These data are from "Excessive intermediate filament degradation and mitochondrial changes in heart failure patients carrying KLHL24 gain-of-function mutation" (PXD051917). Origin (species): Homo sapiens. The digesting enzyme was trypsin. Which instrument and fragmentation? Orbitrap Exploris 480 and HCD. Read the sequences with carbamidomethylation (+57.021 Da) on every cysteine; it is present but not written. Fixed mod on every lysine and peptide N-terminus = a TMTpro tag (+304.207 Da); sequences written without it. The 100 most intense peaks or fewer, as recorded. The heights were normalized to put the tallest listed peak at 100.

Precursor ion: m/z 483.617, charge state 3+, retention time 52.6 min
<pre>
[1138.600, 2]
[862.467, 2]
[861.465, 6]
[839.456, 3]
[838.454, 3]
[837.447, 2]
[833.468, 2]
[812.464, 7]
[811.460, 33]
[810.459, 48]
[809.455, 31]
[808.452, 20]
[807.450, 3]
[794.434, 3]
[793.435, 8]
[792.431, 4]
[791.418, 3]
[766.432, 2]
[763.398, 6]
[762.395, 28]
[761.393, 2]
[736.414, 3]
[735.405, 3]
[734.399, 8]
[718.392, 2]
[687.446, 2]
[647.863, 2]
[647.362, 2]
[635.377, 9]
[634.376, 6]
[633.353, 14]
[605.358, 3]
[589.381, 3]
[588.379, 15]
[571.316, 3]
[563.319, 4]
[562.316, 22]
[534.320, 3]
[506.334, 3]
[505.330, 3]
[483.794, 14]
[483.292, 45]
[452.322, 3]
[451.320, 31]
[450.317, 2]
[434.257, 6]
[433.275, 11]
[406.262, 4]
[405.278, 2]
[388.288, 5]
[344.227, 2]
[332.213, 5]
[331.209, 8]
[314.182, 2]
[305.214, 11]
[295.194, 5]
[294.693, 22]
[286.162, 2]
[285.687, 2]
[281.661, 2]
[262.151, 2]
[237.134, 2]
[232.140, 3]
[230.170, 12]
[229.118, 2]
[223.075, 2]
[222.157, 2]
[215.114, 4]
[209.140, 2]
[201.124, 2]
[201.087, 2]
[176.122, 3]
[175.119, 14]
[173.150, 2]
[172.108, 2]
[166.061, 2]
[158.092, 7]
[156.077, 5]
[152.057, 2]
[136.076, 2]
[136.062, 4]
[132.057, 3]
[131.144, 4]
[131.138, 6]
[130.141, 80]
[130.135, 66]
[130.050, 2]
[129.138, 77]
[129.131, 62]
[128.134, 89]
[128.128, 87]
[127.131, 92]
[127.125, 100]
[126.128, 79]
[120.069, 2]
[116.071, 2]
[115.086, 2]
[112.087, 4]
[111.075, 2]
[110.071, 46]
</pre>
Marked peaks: 451.320 = y1+, 588.379 = y2+, 294.693 = y2++, 687.446 = y3+, 344.227 = y3++, 433.275 = b1+, 562.316 = b2+, 633.353 = b3+, 762.395 = b4+, 861.465 = b5+, 405.278 = a1+, 534.320 = a2+, 605.358 = a3+, 734.399 = a4+, 833.468 = a5+, 110.071 = imm(H), 305.214 = whole tag, 126.128 = reporter ion, 127.125 = reporter ion, 127.131 = reporter ion, 128.128 = reporter ion, 128.134 = reporter ion, 129.131 = reporter ion, 129.138 = reporter ion, 130.135 = reporter ion, 130.141 = reporter ion, 131.138 = reporter ion, 131.144 = reporter ion, 111.075 = imm(H) isotope, 295.194 = y2++ isotope, 452.322 = y1+ isotope, 563.319 = b2+ isotope, 589.381 = y2+ isotope, 735.405 = a4+ isotope, 763.398 = b4+ isotope, 862.467 = b5+ isotope
Sequences that fit: {"QEAEVHK": "99%"}
Formula: C51[13C]14H107N13[15N]4O19
Monoisotopic mass: 1447.8280 Da
Backbone bonds with an ion: 6 of 6
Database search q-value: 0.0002
From protein: Periplakin (PPL, O60437)
Organism: Homo sapiens
Residues whose order the peaks leave open: none